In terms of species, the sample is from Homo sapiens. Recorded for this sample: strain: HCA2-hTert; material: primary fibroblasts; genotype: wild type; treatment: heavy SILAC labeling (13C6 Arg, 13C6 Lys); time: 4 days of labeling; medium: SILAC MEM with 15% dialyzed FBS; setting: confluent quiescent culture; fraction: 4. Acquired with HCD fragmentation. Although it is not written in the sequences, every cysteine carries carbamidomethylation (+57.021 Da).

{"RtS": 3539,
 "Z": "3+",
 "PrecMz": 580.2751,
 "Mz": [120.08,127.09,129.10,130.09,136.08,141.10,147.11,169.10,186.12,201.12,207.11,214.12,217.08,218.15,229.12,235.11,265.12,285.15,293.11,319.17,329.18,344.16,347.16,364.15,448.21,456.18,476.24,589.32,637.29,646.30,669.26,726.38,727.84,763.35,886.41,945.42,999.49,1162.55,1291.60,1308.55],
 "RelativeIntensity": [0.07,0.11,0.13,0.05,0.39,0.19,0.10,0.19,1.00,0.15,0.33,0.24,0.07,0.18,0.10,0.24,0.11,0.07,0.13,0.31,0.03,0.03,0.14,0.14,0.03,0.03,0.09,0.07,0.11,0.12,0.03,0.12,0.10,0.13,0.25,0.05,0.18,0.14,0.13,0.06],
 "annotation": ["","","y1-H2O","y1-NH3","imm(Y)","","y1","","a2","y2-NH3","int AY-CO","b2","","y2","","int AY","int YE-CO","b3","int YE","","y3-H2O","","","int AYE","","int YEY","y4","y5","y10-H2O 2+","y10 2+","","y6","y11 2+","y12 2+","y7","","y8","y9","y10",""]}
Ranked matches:
1. NVAYEYLCHLEEAK - high, 99%
Chemical formula: C77H115N19O25S; Calculated mass: 1737.8032 Da; Error: +0.1 ppm; Matched intensity: 77%; Species: Homo sapiens; Observed mass: 1737.803 Da; Order taken from the database: N1-V2